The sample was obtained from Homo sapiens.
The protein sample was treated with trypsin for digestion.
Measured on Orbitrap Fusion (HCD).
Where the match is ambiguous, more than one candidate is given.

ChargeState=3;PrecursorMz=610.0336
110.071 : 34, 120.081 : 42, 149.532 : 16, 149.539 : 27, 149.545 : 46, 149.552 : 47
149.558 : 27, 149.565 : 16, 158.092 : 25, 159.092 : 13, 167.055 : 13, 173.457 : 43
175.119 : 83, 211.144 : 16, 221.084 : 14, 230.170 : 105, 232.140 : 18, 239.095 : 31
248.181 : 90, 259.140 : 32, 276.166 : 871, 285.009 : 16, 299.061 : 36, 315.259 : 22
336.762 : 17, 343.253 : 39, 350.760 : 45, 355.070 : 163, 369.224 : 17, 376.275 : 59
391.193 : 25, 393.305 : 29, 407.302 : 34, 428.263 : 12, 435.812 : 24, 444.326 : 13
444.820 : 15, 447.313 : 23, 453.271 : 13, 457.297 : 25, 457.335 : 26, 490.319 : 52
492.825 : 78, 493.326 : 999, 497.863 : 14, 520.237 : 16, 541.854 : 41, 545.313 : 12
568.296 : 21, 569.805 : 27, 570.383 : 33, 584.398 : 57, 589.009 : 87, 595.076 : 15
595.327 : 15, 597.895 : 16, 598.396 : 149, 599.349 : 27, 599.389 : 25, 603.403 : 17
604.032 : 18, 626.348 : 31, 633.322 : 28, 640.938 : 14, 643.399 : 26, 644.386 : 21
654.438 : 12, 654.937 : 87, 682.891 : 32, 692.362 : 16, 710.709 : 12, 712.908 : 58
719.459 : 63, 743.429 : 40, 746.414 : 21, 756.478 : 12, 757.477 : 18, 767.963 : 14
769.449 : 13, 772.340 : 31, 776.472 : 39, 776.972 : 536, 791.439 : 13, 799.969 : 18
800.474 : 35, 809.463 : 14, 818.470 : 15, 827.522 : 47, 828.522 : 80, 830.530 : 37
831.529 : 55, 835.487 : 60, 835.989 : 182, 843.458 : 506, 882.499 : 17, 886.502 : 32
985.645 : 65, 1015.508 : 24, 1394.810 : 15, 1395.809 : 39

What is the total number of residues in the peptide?
Residues: 12.

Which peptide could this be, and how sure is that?
#1 [+229.1629]-IK[+229.1629]IGDPLLEDTR: 99%

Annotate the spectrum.
175.119 y_1, 276.166 y_2, 391.193 y_3, 520.237 y_4, 633.322 y_5, 843.458 y_7, 1015.508 y_9, 743.429 y_11++, 343.253 b_1, 350.760 b_2++, 407.302 b_3++, 435.812 b_4++, 985.645 b_5, 493.326 b_5++, 541.854 b_6++, 598.396 b_7++, 654.937 b_8++, 719.459 b_9++, 776.972 b_10++, 158.092 y_1-NH3, 259.140 y_2-NH3, 767.963 b_10-H2O++, 315.259 a_1, 604.032 parent-H2O+++, 211.144 PL internal, 453.271 PLLE internal, 568.296 PLLED internal, 643.399 K[+229.1629]IGD internal, 230.170 tag ion

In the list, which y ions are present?
y1, y2, y3, y4, y5, y7, y9 and y11.